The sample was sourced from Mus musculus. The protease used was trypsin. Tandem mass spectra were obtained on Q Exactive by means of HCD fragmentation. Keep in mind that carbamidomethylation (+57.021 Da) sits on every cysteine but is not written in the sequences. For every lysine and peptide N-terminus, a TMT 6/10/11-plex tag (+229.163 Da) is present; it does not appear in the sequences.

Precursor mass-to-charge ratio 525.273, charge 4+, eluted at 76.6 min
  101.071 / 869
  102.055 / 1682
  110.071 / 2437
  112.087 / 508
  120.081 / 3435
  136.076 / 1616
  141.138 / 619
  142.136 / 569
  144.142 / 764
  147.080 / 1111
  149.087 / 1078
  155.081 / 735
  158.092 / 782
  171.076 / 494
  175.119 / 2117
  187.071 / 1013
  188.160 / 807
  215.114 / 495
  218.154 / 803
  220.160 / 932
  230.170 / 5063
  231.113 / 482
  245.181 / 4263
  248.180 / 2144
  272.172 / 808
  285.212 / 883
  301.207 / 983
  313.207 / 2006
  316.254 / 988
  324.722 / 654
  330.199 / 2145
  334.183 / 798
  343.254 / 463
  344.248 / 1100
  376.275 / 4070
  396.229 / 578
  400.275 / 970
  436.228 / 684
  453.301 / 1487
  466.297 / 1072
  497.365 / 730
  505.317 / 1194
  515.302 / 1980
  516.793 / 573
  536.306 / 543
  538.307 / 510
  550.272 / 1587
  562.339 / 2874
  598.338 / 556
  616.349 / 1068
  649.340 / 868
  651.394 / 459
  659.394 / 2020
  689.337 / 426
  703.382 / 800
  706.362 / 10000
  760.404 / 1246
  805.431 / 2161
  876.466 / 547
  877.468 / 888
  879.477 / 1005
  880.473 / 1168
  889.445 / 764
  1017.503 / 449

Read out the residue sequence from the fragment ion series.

The 4+ precursor ion, m/z 525.273, has neutral mass 2097.063 Da.

Series: y; read from: C-terminus; start: water plus a proton (19.018):
y1 376.275: +357.257 = K(+229.16)
y2 505.317: +129.042 = E
y3 562.339: +57.022 = G
y4 659.394: +97.055 = P
Last y -> MH+ (whole peptide): 1438.68 = a stretch that the mass alone does not identify

Stepping through the b ions from the N-terminus, beginning from a proton (1.007):
b1 301.207: +300.200 = A with the terminal +229.16
b2 400.275: +99.068 = V
b3 515.302: +115.027 = D
b4 616.349: +101.047 = T
b5 703.382: +87.033 = S
b6 760.404: +57.022 = G
b7 889.445: +129.041 = E
b8 1017.503: +128.058 = Q

The complement of y 659.394 lies 422.18 from b 1017.503: a stretch that the mass alone does not identify

Result: AVDTSGEQ(422.18 Da)PGEK, incomplete where a mass is shown.

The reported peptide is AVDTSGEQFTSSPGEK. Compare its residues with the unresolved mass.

The gap of 422.18 is FTSS, calculated 422.180.
Calculated mass 2097.063 Da; observed 2097.063 Da.

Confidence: confident
Peak labels: 230.170: cleaved tag | 376.275: y1 | 120.081: imm. F | 562.339: y3 | 330.199: y4++ | 659.394: y4 | 515.302: b3 | 102.055: imm. E | 760.404: b6 | 505.317: y2 | 616.349: b4 | 301.207: b1 | 400.275: b2 | 101.071: imm. Q | 703.382: b5 | 889.445: b7 | 598.338: b4-H2O | 1017.503: b8